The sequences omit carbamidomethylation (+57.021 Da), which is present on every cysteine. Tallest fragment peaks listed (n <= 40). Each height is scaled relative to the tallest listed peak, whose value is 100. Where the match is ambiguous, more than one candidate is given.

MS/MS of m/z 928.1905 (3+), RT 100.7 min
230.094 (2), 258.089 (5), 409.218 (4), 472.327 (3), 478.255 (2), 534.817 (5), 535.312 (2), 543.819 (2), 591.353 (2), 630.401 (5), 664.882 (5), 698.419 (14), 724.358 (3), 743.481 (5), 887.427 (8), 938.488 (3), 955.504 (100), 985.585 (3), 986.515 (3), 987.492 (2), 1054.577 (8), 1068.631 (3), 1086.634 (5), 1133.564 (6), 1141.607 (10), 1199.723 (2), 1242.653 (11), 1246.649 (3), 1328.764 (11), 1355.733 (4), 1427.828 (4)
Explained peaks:
472.33 y4
698.42 y6
955.50 y8
478.26 y8^2
1054.58 y9
1141.61 y10
1242.65 y11
1355.73 y12
630.40 b5
743.48 b6
985.59 b8
1086.63 b9
543.82 b9^2
1199.72 b10
1328.76 b11
664.88 b11^2
1427.83 b12
938.49 y8-NH3
1068.63 b9-H2O
534.82 b9-H2O^2
535.31 b9-NH3^2
591.35 b10-H2O^2
230.09 int(PC-CO)
258.09 int(PC)
Likeliest peptide: KIFQILNQTIEVLTSVPCPELALR
Confidence: almost certain
Next best: none close
Chemical formula: C126H212N32O36S
Calculated monoisotopic mass: 2781.5463 Da
Share of listed intensity explained: 88%
Bond coverage: 13 of 23
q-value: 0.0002
Observed mass: 2781.550 Da

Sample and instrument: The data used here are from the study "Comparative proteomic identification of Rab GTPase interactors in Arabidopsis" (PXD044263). Biological source: Arabidopsis thaliana. Experimental condition: strain: Col-0; material: roots; treatment: naphthyl acetic acid; dose: 5 µM; time: 3 days after treatment (17 days growth); medium: 0.3x Murashige and Skoog, 1% sucrose, liquid; extract: anti-GFP co-immunoprecipitation of crosslinked microsomes. Proteins were digested with trypsin. The instrument used was Q Exactive.